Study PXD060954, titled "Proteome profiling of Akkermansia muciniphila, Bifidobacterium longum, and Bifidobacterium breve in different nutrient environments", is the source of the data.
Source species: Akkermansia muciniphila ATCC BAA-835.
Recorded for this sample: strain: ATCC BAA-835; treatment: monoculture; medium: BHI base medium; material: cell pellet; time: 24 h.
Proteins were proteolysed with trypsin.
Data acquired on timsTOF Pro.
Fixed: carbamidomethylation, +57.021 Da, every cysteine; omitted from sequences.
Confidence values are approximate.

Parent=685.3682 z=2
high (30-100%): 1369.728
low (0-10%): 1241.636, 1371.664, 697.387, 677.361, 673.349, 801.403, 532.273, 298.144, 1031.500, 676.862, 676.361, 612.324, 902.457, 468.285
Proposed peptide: KPLETGAPEASAAK [fairly confident, 90%]
Error: -2.2 ppm; Share of listed intensity explained: 93%; Bonds covered: 6 of 13; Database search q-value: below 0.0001; Protein's organism: Akkermansia muciniphila; Observed mass: 1368.722 Da; Stretches of unproven order: P2-L3, G6-A7, P8-A13
Annotated peaks: b4 = 468.285 | b11-H2O++ = 532.273 | b13++ = 612.324 | y7 = 673.349 | p-H2O++ = 676.361 | p-NH3++ = 676.862 | b7 = 697.387 | y9 = 801.403 | y10 = 902.457 | y11 = 1031.500 | y13 = 1241.636 | p = 1369.728